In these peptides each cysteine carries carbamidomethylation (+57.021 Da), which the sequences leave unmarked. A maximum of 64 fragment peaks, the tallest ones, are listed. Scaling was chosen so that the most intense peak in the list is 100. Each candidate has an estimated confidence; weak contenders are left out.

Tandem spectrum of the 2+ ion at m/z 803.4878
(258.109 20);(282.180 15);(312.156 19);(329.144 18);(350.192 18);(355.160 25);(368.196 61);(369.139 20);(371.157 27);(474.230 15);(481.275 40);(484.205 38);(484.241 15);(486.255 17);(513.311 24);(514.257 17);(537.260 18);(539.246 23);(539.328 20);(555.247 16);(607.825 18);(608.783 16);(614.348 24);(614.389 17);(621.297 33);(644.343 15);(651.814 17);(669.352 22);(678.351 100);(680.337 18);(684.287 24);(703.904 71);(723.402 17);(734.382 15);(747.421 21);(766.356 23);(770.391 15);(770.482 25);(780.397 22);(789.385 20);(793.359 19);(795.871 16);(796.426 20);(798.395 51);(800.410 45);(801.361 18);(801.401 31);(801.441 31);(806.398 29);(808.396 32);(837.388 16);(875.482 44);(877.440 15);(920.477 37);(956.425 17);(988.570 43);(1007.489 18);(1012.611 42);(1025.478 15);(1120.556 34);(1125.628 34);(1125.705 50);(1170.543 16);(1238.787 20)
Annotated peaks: y6 (614.389), y7 +R (770.482), y9 +EI (1012.611), y10 +I (1125.705), y11 +L (1238.787), b3 +(+26)-VNQ (368.196), b4 +L (481.275), b6 +IE (723.402)
Candidates, best first:
1. (+26)-VNQLIEIRPGIVTK [tentative]
Precursor neutral mass: 1604.961 Da

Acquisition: Derived from Arabidopsis thaliana. Conditions of this sample: extract: IgG bead affinity purification, in-gel tryptic digest. Enzyme: trypsin. Spectra were acquired on maXis.